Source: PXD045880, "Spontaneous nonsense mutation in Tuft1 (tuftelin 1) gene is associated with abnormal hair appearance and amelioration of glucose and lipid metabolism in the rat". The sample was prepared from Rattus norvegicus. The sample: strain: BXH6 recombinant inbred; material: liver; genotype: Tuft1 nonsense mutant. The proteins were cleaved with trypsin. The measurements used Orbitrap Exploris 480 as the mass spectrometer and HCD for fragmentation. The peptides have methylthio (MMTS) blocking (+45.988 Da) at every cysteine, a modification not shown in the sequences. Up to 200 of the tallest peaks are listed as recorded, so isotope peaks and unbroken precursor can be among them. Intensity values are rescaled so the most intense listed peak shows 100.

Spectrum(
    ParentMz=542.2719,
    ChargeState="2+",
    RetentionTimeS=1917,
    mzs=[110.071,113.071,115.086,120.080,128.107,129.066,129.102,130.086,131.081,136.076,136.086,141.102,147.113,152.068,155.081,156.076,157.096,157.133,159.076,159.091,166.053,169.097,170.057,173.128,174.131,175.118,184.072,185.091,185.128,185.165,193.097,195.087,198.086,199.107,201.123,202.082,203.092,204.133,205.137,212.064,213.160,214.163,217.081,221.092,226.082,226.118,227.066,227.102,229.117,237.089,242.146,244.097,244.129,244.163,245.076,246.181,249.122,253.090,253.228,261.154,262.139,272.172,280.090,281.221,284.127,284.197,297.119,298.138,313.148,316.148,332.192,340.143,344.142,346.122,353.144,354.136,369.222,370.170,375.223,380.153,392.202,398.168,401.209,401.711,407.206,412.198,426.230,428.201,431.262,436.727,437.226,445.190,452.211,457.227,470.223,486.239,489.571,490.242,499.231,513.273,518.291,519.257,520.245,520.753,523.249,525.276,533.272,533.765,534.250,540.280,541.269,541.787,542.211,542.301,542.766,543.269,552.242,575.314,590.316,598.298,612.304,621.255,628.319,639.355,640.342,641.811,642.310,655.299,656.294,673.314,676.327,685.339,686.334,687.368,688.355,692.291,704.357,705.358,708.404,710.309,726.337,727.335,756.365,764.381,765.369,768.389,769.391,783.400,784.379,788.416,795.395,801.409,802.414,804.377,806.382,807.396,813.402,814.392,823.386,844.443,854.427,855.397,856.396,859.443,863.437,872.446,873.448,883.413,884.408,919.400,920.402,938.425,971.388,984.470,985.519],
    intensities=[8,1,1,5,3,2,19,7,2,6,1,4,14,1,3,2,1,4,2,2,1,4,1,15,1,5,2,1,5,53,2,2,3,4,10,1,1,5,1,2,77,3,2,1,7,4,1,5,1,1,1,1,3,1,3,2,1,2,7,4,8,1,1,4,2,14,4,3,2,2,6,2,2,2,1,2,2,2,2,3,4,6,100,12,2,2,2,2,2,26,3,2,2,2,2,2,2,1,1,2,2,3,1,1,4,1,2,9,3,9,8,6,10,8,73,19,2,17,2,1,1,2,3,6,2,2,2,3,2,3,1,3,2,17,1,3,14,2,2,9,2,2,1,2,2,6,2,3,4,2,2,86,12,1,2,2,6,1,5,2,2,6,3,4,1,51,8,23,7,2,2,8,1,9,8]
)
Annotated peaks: 175.12 y1 | 540.28 y4 | 639.36 y5 | 768.39 y6 | 883.41 y7 | 984.47 y8 | 201.12 b2 | 316.15 b3 | 445.19 b4 | 523.25 y4-NH3 | 298.14 b3-H2O | 173.13 a2 | 533.27 prec-H2O++ | 533.77 prec-NH3++ | 136.08 imm. Y | 174.13 a2 isotope | 769.39 y6 isotope
Likeliest peptide: VTDEVTTYR (prob. 90%)
Modifications: none | Molecular formula: C46H74N12O18 | Error: +4.5 ppm | Explained intensity: 10% | Bonds covered: 6 of 8 | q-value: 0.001 | From protein: Terminal nucleotidyltransferase 4B (Tent4b, A0ABK0LJG4) | Position in protein: 498-506 | Taxon: Rattus norvegicus | Neutral mass: 1082.529 Da